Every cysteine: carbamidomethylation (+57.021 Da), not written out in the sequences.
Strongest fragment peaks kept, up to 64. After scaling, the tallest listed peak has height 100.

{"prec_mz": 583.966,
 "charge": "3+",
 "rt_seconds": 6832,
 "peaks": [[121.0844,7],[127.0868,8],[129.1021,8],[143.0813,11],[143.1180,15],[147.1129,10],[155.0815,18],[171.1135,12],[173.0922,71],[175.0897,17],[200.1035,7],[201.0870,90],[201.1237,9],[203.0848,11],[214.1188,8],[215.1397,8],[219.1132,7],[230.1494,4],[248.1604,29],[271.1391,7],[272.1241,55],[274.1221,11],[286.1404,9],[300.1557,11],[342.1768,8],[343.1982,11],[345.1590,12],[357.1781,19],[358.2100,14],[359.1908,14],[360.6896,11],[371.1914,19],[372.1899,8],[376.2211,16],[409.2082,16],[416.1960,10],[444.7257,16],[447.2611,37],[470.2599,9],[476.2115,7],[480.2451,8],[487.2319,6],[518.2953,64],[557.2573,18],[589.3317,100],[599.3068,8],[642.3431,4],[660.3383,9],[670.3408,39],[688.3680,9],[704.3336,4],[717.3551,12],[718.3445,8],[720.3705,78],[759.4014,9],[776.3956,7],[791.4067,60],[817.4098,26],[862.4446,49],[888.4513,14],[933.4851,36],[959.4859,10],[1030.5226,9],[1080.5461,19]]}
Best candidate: AEAVADIFAAAMAAAQTK
How sure: confident
Alternative assignments: none
Molecular formula: C76H124N20O25S | Calculated mass: 1748.8767 Da | Explained intensity: 85% | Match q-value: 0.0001 | Order not shown by the fragments: A1-E2, A5-D6
Ions assigned: 129.1021 (y1-18), 143.0813 (internal AA), 143.1180 (internal AV-28), 147.1129 (y1), 171.1135 (internal AV), 173.0922 (a2), 175.0897 (internal AM-28), 200.1035 (internal AQ), 201.0870 (b2), 203.0848 (internal AM), 214.1188 (internal AAA), 219.1132 (internal FA), 230.1494 (y2-18), 248.1604 (y2), 271.1391 (internal AAQ), 272.1241 (b3), 274.1221 (internal AAM), 286.1404 (internal VAD), 300.1557 (internal EAV), 342.1768 (internal AAAQ), 343.1982 (a4), 345.1590 (internal AAAM), 357.1781 (internal AVAD), 358.2100 (y3-18), 359.1908 (y3-17), 360.6896 (y7^2), 371.1914 (b4), 372.1899 (internal AAQT), 376.2211 (y3), 447.2611 (y4), 518.2953 (y5), 557.2573 (b6), 589.3317 (y6), 642.3431 (a7), 670.3408 (b7), 720.3705 (y7), 791.4067 (y8), 817.4098 (b8), 862.4446 (y9), 888.4513 (b9), 933.4851 (y10), 959.4859 (b10), 1030.5226 (b11), 1080.5461 (y11)

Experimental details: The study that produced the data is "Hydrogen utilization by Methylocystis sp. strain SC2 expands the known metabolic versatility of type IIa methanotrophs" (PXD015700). Material from Methylocystis hydrogenophila was analysed. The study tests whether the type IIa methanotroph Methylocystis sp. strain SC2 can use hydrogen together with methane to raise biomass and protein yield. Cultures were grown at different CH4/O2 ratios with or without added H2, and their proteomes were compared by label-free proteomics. Sample details: strain: SC2; material: cells. Enzyme: trypsin. Mass spectrometer: Q Exactive.